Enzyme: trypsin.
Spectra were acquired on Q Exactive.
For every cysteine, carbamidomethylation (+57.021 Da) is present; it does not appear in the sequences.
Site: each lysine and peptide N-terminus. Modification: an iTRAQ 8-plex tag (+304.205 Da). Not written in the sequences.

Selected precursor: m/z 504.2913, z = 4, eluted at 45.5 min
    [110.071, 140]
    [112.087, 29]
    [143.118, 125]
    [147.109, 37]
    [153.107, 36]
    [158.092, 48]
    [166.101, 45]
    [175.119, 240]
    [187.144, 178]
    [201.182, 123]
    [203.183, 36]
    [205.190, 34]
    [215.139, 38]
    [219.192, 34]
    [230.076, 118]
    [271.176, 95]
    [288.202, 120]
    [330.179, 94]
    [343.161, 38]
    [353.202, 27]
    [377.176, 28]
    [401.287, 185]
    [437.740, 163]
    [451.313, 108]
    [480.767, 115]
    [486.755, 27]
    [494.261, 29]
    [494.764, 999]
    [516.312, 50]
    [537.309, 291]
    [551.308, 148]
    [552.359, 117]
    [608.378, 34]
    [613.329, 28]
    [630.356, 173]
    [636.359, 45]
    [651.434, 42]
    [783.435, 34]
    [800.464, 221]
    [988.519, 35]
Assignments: {"imm H": 110.071, "imm R-NH3": 112.087, "y1-NH3": 158.092, "y1": 175.119, "int. ND": 230.076, "y2-NH3": 271.176, "y2": 288.202, "b5(3+)": 330.179, "int. IND": 343.161, "y3": 401.287, "b4(2+)": 437.740, "b5(2+)": 494.764, "y4": 516.312, "b6(2+)": 551.308, "b2": 608.378, "y5-NH3": 613.329, "y5": 630.356, "b8(2+)": 636.359, "y7-NH3": 783.435, "y7": 800.464, "b5": 988.519}
Candidate: FRHENIIGINDIIR 0.70; FRHENIIGINDILR 0.30
The I/L forms fit the peaks equally well.